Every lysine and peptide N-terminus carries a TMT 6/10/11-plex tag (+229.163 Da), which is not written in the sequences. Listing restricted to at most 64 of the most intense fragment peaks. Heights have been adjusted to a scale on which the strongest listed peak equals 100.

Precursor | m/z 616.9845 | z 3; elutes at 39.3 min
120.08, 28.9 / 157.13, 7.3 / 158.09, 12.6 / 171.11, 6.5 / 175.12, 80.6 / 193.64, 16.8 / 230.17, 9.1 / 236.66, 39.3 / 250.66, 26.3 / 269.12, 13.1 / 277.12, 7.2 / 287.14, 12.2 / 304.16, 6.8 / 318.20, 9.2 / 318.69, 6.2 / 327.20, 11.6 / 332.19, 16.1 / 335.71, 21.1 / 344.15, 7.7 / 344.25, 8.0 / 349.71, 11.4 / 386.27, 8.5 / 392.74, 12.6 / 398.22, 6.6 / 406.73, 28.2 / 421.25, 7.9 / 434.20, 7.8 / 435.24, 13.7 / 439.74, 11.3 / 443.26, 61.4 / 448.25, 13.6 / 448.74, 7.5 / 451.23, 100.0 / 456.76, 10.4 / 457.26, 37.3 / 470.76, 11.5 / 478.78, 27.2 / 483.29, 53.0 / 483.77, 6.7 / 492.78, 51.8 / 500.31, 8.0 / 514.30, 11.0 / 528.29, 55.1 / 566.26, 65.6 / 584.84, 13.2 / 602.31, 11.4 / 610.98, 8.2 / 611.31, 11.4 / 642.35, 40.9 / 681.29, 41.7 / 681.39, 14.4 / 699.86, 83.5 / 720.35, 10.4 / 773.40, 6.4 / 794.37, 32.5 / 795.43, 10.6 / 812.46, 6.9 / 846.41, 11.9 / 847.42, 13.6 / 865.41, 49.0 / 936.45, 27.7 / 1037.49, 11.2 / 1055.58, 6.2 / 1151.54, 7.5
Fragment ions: y(1) +R (175.12); y(2) +E (304.16); y(3) +F (451.23); y(4) +D (566.26); y(5) +D (681.29); y(6) +L (794.37); y(7) +A (865.41); y(8) +A (936.45); y(9) +T (1037.49); y(10) +N (1151.54); b(1) +R (386.27); b(1) 2+ (193.64); b(2) +N (500.31); b(2) 2+ (250.66); b(4) 2+ +PT (349.71); b(5) +N (812.46); b(5) 2+ (406.73); b(6) 2+ +T (457.26); b(7) 2+ +A (492.78); b(8) +A (1055.58); b(8) 2+ (528.29); b(9) 2+ +L (584.84); b(10) 2+ +D (642.35); b(11) 2+ +D (699.86); b(12) 2+ +F (773.40); y(1)-NH3 (158.09); y(2)-NH3 (287.14); y(3)-NH3 (434.20); b(2)-NH3 (483.29); b(4)-NH3 (681.39); b(5)-NH3 (795.43); b(5)-NH3 2+ (398.22); b(6)-H2O 2+ (448.25); b(6)-NH3 2+ (448.74); b(7)-H2O 2+ (483.77); p-H2O 3+ (610.98); p-NH3 3+ (611.31); internal FE (277.12); internal LDD (344.15); immonium F (120.08); whole tag (230.17)
Leading candidate: RNPTNTAALDDFER
Confidence: very high, 99%
Monoisotopic mass: 1847.9329 Da; Explained intensity: 75%; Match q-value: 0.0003; Source protein: cAMP-dependent protein kinase catalytic subunit 1 (Pka-C1, P12370); Protein's organism: Drosophila melanogaster; Neutral mass: 1847.932 Da; Residues whose order the peaks leave open: P3-T4

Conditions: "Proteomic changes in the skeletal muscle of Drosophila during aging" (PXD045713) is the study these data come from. Sample: Drosophila melanogaster. Conditions of this sample: run type: fraction series; strain: w1118; material: thorax (skeletal muscle), male; mixed conditions: age 1 week and 8 weeks; fraction: 3. Enzyme: trypsin. Instrument: Orbitrap Fusion; fragmentation: HCD.